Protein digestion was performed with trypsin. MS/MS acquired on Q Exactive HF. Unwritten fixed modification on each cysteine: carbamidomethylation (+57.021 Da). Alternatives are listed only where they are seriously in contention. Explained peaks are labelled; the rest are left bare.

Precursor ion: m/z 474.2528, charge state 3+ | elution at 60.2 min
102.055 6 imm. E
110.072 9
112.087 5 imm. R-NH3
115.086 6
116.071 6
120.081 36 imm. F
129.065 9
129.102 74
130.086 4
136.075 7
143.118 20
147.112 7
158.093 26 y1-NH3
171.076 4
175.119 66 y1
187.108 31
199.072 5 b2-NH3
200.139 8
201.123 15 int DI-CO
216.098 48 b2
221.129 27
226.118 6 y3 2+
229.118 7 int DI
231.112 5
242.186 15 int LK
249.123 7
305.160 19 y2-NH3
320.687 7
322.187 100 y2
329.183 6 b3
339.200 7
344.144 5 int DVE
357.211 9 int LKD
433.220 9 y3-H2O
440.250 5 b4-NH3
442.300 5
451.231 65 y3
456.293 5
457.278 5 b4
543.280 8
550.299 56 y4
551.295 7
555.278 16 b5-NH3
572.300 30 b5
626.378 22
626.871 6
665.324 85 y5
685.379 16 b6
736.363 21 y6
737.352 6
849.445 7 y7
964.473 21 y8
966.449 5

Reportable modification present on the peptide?
No, nothing to report.

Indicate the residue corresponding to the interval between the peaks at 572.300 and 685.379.
The spacing comes out at 113.079. That corresponds to leucine or isoleucine (L/I), residue mass 113.084.

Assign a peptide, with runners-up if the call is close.
TNLKDIADVEFR, probability 0.99

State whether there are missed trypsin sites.
Total missed: 1 (after K4).

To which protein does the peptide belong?
Formimidoyltransferase-cyclodeaminase (DPMN_065497, A0A9D3YTN5), residues 499 to 510.

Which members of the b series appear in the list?
b2, b3, b4, b5 and b6.